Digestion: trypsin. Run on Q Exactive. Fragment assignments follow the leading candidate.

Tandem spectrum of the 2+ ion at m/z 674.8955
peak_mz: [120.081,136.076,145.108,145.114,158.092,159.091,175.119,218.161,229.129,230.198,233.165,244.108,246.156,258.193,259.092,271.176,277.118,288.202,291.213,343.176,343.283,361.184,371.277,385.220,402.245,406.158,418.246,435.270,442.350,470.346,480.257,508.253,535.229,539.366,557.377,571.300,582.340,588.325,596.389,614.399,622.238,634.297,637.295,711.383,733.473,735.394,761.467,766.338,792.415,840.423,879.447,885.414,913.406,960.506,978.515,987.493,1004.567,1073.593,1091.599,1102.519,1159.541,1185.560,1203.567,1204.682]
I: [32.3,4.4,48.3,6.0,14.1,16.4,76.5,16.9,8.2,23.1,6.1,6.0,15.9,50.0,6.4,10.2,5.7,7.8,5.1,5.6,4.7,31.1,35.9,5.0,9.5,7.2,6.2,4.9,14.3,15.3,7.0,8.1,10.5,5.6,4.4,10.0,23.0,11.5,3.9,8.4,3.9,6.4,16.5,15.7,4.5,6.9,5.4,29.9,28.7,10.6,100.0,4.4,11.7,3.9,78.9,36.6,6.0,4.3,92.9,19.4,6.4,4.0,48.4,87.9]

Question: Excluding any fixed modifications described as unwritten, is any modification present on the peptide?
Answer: Yes, record an iTRAQ 4-plex tag on the N-terminus.

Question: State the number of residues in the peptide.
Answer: The peptide is 11 residues long.

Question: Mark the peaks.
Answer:
m/z 175.119: y1 +R
m/z 246.156: y2 +A
m/z 402.245: y4 +GV
m/z 588.325: y5 +W
m/z 735.394: y6 +F
m/z 792.415: y7 +G
m/z 879.447: y8 +S
m/z 978.515: y9 +V
m/z 1091.599: y10 +L
m/z 258.193: b1 +[iTRAQ4plex]-L
m/z 371.277: b2 +L
m/z 470.346: b3 +V
m/z 557.377: b4 +S
m/z 614.399: b5 +G
m/z 761.467: b6 +F
m/z 1004.567: b8 +WG
m/z 158.092: y1-NH3
m/z 229.129: y2-NH3
m/z 385.220: y4-NH3
m/z 571.300: y5-NH3
m/z 960.506: y9-H2O
m/z 1073.593: y10-H2O
m/z 539.366: b4-H2O
m/z 596.389: b5-H2O
m/z 230.198: a1
m/z 343.283: a2
m/z 442.350: a3
m/z 733.473: a6
m/z 244.108: internal-WG
m/z 343.176: internal-WGV
m/z 120.081: Imm-F
m/z 159.091: Imm-W
m/z 145.108: tag ion

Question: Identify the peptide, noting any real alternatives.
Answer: [iTRAQ4plex]-LLVSGFWGVAR
Match confidence: 0.99

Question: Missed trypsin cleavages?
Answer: No.

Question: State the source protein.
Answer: 7-dehydrocholesterol reductase (Dhcr7, O88455), residues 390 to 400.